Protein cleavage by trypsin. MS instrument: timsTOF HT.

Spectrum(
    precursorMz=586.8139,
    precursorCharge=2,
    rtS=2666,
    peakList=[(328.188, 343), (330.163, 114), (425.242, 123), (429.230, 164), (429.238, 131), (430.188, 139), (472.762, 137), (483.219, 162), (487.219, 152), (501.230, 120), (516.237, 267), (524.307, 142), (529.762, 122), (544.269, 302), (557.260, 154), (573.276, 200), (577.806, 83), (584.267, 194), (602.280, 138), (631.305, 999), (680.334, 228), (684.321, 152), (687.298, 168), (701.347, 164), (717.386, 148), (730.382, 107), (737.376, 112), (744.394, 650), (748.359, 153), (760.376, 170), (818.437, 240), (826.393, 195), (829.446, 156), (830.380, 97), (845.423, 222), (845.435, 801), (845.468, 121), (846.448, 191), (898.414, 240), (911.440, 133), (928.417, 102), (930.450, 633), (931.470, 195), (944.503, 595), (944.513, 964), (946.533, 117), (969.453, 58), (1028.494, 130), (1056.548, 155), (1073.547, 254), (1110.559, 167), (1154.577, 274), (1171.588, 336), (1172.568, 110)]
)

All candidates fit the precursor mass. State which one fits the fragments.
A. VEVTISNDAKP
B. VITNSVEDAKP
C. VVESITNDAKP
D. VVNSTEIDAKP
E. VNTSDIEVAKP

A. How many b and y ions does each candidate match? 9 for A, 1 for B, 4 for C, 1 for D and 1 for E.

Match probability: 99%
Fragment ions: 328.19 -> b3, 429.24 -> b4, 472.76 -> y9(2+), 524.31 -> b5-18, 544.27 -> y5, 577.81 -> prec-18(2+), 631.31 -> y6, 744.39 -> y7, 845.44 -> y8, 911.44 -> b9-18, 944.50 -> y9, 1073.55 -> y10